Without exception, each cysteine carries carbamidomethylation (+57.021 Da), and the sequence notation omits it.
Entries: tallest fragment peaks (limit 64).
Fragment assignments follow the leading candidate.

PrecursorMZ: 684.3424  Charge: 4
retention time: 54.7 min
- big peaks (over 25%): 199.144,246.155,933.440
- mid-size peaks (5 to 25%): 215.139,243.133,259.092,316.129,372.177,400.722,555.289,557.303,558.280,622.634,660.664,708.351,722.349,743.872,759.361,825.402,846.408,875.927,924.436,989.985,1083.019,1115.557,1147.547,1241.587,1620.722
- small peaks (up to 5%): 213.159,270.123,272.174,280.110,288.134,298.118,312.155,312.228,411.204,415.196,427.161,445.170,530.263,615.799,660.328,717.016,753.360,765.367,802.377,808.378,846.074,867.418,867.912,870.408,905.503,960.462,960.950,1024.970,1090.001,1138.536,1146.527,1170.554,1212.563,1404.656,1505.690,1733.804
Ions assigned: y2 +AR 246.155 | y5 +PVD 557.303 | y7^2 +SR 400.722 | y9 +WE 1115.557 | y9^2 558.280 | y10^2 +D 615.799 | y12^2 +GK 708.351 | y13^2 +A 743.872 | y14^2 +Y 825.402 | y15^2 +T 875.927 | y16^2 +D 933.440 | y16^3 622.634 | y17^2 +L 989.985 | y17^3 660.328 | y18^2 +W 1083.019 | y18^3 722.349 | y19^2 +E 1147.547 | y19^3 765.367 | y20^3 +E 808.378 | y21^3 +L 846.074 | b2 +VV 199.144 | b3 +L 312.228 | y10-H2O 1212.563 | y15-NH3 1733.804 | y15-NH3^2 867.418 | y16-H2O^2 924.436 | y19-H2O^2 1138.536 | VL internal 213.159 | LE-CO internal 215.139 | LE internal 243.133 | EE internal 259.092 | EW-CO internal 288.134 | EW-H2O internal 298.118 | PVD internal 312.155 | EW internal 316.129 | LEE internal 372.177 | WLD internal 415.196 | EEW-H2O internal 427.161 | EEW internal 445.170 | y17^3 13C 660.664 | y21^3 13C 846.408
Peptide matches:
1. VVLEEWLDTYAGKDWESRPVDAR - firm, 99%
Modifications: none
Matched intensity: 84%
Bond coverage: 15 of 22
Measured neutral mass: 2733.340 Da
Residues whose order the peaks leave open: G12-K13, W15-E16, S17-R18, P19-D21, A22-R23

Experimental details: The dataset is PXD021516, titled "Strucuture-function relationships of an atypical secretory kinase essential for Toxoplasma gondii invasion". Sampled organism(s): Toxoplasma gondii GT1. Digested with trypsin. Which instrument? Q Exactive Plus.